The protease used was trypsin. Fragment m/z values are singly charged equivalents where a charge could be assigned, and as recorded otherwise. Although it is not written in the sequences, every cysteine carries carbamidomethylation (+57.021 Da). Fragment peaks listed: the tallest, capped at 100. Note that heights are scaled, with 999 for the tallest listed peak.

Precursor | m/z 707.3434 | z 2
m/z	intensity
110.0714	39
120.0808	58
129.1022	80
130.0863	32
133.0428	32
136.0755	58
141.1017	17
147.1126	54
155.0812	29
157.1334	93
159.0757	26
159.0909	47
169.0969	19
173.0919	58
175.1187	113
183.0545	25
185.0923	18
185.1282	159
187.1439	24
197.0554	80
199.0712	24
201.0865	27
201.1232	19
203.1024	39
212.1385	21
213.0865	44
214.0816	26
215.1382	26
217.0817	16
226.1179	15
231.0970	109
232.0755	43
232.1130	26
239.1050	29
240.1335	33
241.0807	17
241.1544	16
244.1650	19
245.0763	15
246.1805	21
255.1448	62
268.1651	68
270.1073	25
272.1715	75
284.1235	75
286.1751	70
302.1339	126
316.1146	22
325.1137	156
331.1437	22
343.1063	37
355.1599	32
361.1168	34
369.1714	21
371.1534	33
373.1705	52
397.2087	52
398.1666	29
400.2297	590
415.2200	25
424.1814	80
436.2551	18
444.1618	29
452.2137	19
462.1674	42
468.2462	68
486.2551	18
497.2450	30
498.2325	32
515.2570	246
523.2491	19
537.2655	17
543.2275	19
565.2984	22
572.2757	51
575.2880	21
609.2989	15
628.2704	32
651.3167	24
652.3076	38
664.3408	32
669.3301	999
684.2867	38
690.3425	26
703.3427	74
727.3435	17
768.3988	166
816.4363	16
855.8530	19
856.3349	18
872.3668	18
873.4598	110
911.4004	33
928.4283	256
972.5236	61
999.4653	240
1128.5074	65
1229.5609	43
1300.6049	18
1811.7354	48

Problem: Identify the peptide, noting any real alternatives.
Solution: LATEACVPGN[+0.9840]GAPR (0.99)

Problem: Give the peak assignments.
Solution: 175.1187: y1 | 272.1715: y2 | 400.2297: y4 | 515.2570: y5 | 572.2757: y6 | 669.3301: y7 | 768.3988: y8 | 928.4283: y9 | 999.4653: y10 | 1128.5074: y11 | 1229.5609: y12 | 1300.6049: y13 | 185.1282: b2 | 286.1751: b3 | 415.2200: b4 | 486.2551: b5 | 255.1448: y2-NH3 | 498.2325: y5-NH3 | 652.3076: y7-NH3 | 911.4004: y9-NH3 | 268.1651: b3-H2O | 397.2087: b4-H2O | 468.2462: b5-H2O | 628.2704: b6-H2O | 727.3435: b7-H2O | 157.1334: a2 | 141.1017: internal AP-CO | 155.0812: internal PG | 169.0969: internal AP | 173.0919: internal AT | 201.0865: internal EA | 203.1024: internal TE-CO | 213.0865: internal TE-H2O | 226.1179: internal GAP | 231.0970: internal TE | 232.0755: internal AC | 270.1073: internal PGN[+0.9840] | 284.1235: internal ATE-H2O | 302.1339: internal ATE | 331.1437: internal ACV | 343.1063: internal EAC-H2O | 361.1168: internal EAC | 373.1705: internal ATEA | 398.1666: internal PGN[+0.9840]GA | 462.1674: internal TEAC | 133.0428: imm. C(cam)

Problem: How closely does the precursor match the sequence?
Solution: We calculate m/z 707.3432, so the error is +0.3 ppm.

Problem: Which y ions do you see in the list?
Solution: y1, y2, y4, y5, y6, y7, y8, y9, y10, y11, y12 and y13.

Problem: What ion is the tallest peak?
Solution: The identity of the m/z 669.3301 peak is y7: the last 7 residues (PGNGAPR), charge 1+.

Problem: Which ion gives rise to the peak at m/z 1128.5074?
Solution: m/z 1128.5074 represents y11, namely the last 11 residues (EACVPGNGAPR), charge 1+.